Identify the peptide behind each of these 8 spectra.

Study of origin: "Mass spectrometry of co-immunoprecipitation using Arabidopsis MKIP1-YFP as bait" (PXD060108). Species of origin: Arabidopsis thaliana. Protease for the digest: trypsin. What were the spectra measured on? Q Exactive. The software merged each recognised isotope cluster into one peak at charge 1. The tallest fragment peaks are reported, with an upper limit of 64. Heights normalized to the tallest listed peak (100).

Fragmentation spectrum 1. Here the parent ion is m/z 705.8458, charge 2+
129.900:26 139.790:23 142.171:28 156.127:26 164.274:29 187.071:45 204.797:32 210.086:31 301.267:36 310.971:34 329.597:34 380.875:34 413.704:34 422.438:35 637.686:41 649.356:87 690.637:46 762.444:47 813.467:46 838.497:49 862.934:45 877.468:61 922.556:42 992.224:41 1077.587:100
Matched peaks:
m/z 1077.587: y9
m/z 649.356: y5
m/z 877.468: y7
m/z 762.444: y6
m/z 813.467: y7-64
m/z 187.071: b2
Best candidate: GEM[+15.9949]SLDILM[+15.9949]IEK, probability 0.90

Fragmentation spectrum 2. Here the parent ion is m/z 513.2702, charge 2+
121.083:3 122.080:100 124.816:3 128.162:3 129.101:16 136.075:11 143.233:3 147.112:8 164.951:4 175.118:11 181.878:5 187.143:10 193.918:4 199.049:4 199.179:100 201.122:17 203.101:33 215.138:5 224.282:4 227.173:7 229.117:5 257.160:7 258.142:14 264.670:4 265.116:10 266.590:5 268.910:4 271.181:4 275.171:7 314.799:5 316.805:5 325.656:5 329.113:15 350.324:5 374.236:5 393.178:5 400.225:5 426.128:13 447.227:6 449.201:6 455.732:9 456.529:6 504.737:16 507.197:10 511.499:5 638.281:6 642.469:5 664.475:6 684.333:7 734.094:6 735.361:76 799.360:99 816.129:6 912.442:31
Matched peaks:
m/z 199.179: a2
m/z 799.360: y6
m/z 735.361: y6-64
m/z 912.442: y7
m/z 129.101: y1-18
m/z 258.142: y2-17
m/z 426.128: internal DYM[+15.9949]
m/z 136.075: imm(Y)
m/z 147.112: y1
m/z 227.173: b2
m/z 257.160: y2-18
m/z 275.171: y2
m/z 684.333: y5
m/z 374.236: y3
Best candidate: LIDYM[+15.9949]VQK, probability 0.99

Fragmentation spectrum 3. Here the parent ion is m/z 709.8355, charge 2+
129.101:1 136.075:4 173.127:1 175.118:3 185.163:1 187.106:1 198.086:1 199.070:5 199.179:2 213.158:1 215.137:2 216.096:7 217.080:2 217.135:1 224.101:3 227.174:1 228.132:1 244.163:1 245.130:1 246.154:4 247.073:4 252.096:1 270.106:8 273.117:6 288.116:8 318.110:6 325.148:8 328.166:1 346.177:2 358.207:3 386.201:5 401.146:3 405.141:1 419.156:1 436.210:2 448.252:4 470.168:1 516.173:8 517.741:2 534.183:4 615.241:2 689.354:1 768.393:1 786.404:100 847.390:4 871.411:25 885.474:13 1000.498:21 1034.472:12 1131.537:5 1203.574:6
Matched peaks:
m/z 786.404: y7
m/z 1000.498: y9
m/z 885.474: y8
m/z 270.106: b3-18
m/z 288.116: b3
m/z 516.173: b5-18
m/z 318.110: internal AMD
m/z 199.070: b2-18
m/z 1131.537: y10
m/z 246.154: y2
m/z 247.073: internal MD
m/z 534.183: b5
m/z 175.118: y1
m/z 401.146: b4-18
m/z 615.241: b6-18
m/z 217.080: b2
m/z 228.132: internal NL
m/z 768.393: y7-18
m/z 405.141: internal SAMD
m/z 689.354: y6
m/z 419.156: b4
Best candidate: ESAMDVPSNLEAR, probability 0.99

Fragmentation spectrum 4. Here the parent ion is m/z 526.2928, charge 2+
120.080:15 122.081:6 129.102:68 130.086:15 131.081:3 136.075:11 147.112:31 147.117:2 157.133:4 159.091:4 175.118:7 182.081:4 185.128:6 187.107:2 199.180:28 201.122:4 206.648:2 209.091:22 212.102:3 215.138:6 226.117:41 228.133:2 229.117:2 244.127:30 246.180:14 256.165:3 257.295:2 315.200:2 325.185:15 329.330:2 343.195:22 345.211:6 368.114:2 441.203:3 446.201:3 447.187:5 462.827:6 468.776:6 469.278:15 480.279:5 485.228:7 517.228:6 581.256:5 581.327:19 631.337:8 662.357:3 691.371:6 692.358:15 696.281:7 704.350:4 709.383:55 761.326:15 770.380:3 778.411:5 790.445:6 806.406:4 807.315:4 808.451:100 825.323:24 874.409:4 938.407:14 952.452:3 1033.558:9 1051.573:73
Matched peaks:
m/z 808.451: y7
m/z 1051.573: precursor
m/z 129.102: y1-18
m/z 709.383: y6
m/z 226.117: b2-18
m/z 147.112: y1
m/z 244.127: b2
m/z 343.195: b3
m/z 581.327: y5
m/z 325.185: b3-18
m/z 120.080: imm(F)
m/z 130.086: y1-17
m/z 692.358: y6-17
m/z 246.180: y2
m/z 468.776: y8(2+)
m/z 691.371: y6-18
m/z 790.445: y7-18
m/z 778.411: a7
m/z 480.279: y4
m/z 806.406: b7
m/z 315.200: a3
m/z 228.133: internal VQ
Best candidate: DKVQTSFVK, probability 0.99

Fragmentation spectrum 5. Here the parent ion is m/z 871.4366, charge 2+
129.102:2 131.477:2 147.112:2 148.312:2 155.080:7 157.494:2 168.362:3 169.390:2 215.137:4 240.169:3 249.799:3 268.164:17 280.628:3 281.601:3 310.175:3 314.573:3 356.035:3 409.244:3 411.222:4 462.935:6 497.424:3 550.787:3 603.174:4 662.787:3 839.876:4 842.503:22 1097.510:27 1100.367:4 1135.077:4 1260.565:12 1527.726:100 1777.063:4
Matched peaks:
m/z 1527.726: y14
m/z 1097.510: y10
m/z 268.164: internal PGL
m/z 1260.565: y11
m/z 155.080: internal PG
m/z 215.137: b2
m/z 411.222: y3
m/z 310.175: y2
m/z 147.112: y1
m/z 129.102: y1-18
Best candidate: ITPGLYTDENGVATYK, probability 0.90

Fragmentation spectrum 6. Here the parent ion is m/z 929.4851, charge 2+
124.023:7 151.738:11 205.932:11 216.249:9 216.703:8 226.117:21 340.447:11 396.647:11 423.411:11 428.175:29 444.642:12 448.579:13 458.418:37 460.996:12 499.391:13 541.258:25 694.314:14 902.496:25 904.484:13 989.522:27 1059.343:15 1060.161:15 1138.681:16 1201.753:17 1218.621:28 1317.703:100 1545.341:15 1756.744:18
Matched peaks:
m/z 1317.703: y12
m/z 428.175: b5
m/z 1218.621: y11
m/z 989.522: y9
m/z 902.496: y8
m/z 541.258: b6
m/z 226.117: internal PAG
Best candidate: DSPAGIVTQSPSIMDLVK, probability 0.90

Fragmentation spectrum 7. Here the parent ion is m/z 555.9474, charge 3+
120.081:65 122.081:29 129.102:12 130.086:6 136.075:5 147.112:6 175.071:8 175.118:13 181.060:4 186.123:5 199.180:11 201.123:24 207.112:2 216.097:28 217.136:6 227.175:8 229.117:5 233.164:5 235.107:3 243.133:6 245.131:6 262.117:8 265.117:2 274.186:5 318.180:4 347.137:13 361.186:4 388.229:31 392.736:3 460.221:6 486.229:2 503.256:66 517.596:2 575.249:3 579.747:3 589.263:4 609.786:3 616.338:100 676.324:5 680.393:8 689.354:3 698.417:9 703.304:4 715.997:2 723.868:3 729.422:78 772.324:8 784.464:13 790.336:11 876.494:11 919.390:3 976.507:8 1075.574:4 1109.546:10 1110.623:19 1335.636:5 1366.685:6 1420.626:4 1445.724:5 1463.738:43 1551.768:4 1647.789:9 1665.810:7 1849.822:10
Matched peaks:
m/z 616.338: y5
m/z 729.422: y6
m/z 503.256: y4
m/z 120.081: imm(F)
m/z 388.229: y3
m/z 216.097: b2
m/z 201.123: internal ID-28
m/z 347.137: b3
m/z 175.118: y1
m/z 199.180: internal LI-28
m/z 876.494: y7
m/z 790.336: b7
m/z 772.324: b7-18
m/z 227.175: internal LI
m/z 1665.810: precursor
m/z 217.136: internal ML-28
m/z 245.131: internal ML
m/z 460.221: b4
m/z 243.133: internal LE
m/z 229.117: internal ID
m/z 274.186: y2
m/z 589.263: b5
m/z 703.304: b6
m/z 919.390: b8-18
m/z 235.107: internal SF
m/z 207.112: internal SF-28
m/z 486.229: y4-17
Best candidate: SQMLENSFLIDNVR, probability 0.99

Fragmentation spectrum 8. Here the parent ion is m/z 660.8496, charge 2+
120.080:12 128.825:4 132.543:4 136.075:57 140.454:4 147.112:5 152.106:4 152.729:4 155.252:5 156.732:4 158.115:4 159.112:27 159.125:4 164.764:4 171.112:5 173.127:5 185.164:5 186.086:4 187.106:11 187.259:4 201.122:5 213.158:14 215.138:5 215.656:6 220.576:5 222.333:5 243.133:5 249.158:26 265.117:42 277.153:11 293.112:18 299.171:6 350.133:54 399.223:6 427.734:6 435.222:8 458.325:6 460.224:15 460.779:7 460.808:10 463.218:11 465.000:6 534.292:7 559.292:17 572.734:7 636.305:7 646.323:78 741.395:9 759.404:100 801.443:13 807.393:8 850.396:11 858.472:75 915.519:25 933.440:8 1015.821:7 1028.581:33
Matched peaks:
m/z 759.404: y8
m/z 646.323: y7
m/z 858.472: y9
m/z 136.075: imm(Y)
m/z 350.133: b3
m/z 265.117: a2
m/z 1028.581: y11
m/z 159.112: internal SV-28
m/z 293.112: b2
m/z 559.292: y6
m/z 460.224: y5
m/z 213.158: internal LV
m/z 463.218: b4
m/z 187.106: internal SV
m/z 741.395: y8-18
m/z 435.222: a4
m/z 399.223: internal EGLV
m/z 173.127: internal LS-28
m/z 201.122: internal LS
m/z 171.112: internal GL
m/z 185.164: internal LV-28
Best candidate: YEGLVLSVGGNGR, probability 0.99